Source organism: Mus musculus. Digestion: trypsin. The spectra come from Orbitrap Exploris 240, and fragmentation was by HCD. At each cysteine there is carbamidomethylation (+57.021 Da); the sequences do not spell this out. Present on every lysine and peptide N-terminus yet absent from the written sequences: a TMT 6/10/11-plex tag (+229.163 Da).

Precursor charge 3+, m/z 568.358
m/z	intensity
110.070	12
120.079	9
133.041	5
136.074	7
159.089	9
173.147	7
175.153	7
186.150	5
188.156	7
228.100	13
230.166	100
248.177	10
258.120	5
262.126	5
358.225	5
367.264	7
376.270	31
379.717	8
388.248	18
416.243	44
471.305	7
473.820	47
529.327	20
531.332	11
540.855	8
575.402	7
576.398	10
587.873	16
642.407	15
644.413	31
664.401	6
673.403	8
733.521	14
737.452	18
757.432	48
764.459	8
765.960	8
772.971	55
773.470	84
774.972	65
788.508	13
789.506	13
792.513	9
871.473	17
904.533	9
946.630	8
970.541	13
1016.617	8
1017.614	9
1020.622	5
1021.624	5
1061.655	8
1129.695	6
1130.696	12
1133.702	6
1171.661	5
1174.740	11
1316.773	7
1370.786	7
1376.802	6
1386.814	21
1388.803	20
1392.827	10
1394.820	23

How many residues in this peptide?
8 residues long.

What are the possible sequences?
WLLDNVKK
Confidence: confident, 99%

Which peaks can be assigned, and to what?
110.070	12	?
120.079	9	?
133.041	5	?
136.074	7	?
159.089	9	imm. W
173.147	7	?
175.153	7	?
186.150	5	?
188.156	7	?
228.100	13	?
230.166	100	whole tag
248.177	10	?
258.120	5	?
262.126	5	?
358.225	5	?
367.264	7	y(2)(2+)
376.270	31	y(1)
379.717	8	?
388.248	18	a(1)
416.243	44	b(1)
471.305	7	?
473.820	47	y(4)(2+)
529.327	20	b(2)
531.332	11	y(5)(2+)
540.855	8	?
575.402	7	?
576.398	10	?
587.873	16	y(6)(2+)
642.407	15	b(3)
644.413	31	y(7)(2+)
664.401	6	b(7)(2+)
673.403	8	?
733.521	14	y(2)
737.452	18	?
757.432	48	b(4)
764.459	8	?
765.960	8	?
772.971	55	?
773.470	84	?
774.972	65	?
788.508	13	?
789.506	13	?
792.513	9	?
871.473	17	b(5)
904.533	9	?
946.630	8	y(4)
970.541	13	b(6)
1016.617	8	?
1017.614	9	?
1020.622	5	?
1021.624	5	?
1061.655	8	y(5)
1129.695	6	?
1130.696	12	?
1133.702	6	?
1171.661	5	?
1174.740	11	y(6)
1316.773	7	?
1370.786	7	?
1376.802	6	?
1386.814	21	?
1388.803	20	?
1392.827	10	?
1394.820	23	?

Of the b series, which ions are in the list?
b1, b2, b3, b4, b5, b6 and b7.

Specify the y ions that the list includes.
y1, y2, y4, y5, y6 and y7.